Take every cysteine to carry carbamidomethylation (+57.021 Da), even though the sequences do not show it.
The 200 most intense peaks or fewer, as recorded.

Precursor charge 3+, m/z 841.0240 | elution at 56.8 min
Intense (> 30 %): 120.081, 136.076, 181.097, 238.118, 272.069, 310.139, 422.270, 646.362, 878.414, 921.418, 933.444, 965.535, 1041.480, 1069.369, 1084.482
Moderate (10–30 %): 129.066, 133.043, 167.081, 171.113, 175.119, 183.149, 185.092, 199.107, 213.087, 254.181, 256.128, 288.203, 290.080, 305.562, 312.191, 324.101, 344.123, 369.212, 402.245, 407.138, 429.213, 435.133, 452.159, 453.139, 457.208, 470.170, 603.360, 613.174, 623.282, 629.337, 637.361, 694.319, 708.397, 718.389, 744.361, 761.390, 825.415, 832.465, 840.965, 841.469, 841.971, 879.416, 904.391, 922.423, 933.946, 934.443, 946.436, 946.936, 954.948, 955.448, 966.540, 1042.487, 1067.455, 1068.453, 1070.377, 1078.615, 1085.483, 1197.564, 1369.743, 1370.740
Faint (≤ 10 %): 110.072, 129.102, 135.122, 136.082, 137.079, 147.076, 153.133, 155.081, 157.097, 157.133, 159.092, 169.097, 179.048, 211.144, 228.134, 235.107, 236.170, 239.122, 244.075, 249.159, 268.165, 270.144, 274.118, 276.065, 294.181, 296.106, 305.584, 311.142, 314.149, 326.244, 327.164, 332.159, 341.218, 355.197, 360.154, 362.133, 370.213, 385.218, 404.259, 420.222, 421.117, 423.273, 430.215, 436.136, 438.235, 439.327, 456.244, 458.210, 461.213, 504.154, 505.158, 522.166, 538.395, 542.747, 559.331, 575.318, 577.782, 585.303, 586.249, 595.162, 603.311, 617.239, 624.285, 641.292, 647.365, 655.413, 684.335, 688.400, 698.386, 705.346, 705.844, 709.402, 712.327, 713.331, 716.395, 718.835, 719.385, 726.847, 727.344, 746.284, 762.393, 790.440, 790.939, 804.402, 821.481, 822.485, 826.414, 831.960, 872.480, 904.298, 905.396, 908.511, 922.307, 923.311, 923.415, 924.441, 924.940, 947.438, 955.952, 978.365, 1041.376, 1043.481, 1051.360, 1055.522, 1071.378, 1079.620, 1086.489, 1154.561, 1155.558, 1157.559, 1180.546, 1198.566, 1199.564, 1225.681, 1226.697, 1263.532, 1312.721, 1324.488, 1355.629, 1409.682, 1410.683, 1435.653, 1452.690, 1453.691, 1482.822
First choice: ECYCPPDFPSALYCDSR[Deamidated]NLR (0.90)
Modified residues: citrullination on R17
Monoisotopic mass: 2520.0508 Da
Precursor mass error: -0.3 ppm
Explained intensity: 47%
Backbone bonds with an ion: 15 of 19
Protein match: Prolargin (Prelp, Q9JK53)
Order taken from the database: E1-C2, P5-D7, S10-A11
Peak annotations: y1 = 175.119; y2 = 288.203; y3 = 402.245; y4 = 559.331; y5 = 646.362; y6 = 761.390; y7 = 921.418; y7++ = 461.213; y8 = 1084.482; y8++ = 542.747; y9 = 1197.564; y11 = 1355.629; y12 = 1452.690; y12++ = 726.847; y16++ = 954.948; b2 = 290.080; b3 = 453.139; b4 = 613.174; b7 = 922.307; b8 = 1069.369; b11 = 1324.488; y3-NH3 = 385.218; y5-NH3 = 629.337; y6-NH3 = 744.361; y7-NH3 = 904.391; y8-NH3 = 1067.455; y9-NH3 = 1180.546; y12-NH3 = 1435.653; y16-NH3++ = 946.436; b2-H2O = 272.069; b3-H2O = 435.133; b4-H2O = 595.162; b7-H2O = 904.298; b8-H2O = 1051.360; a8 = 1041.376; PSA-H2O internal = 238.118; PSA internal = 256.128; PPD internal = 310.139; FPS-H2O internal = 314.149; FPS internal = 332.159; PDF internal = 360.154; PSAL internal = 369.212; PPDF internal = 457.208; CPPD internal = 470.170; PPDFPS internal = 641.292; Imm-F = 120.081; Imm-C(cam) = 133.043; Imm-Y = 136.076; Imm-Y isotope = 137.079; PSA-H2O internal isotope = 239.122; PPD internal isotope = 311.142; PSAL internal isotope = 370.213; b3-H2O isotope = 436.136; PPDF internal isotope = 458.210; y5 isotope = 647.365; y12++ isotope = 727.344; y6 isotope = 762.393; y7-NH3 isotope = 905.396; y7 isotope = 922.423; b7 isotope = 923.311; y7 2nd isotope = 923.415; y16-NH3++ isotope = 946.936; y16-NH3++ 2nd isotope = 947.438; y16++ isotope = 955.448; y16++ 2nd isotope = 955.952; y8-NH3 isotope = 1068.453; b8 isotope = 1070.377; b8 2nd isotope = 1071.378; y8 isotope = 1085.483; y8 2nd isotope = 1086.489; y9 isotope = 1198.566; y9 2nd isotope = 1199.564; y12 isotope = 1453.691

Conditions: Sampled organism(s): Mus musculus. Digestion of the proteins employed trypsin. These are HCD spectra.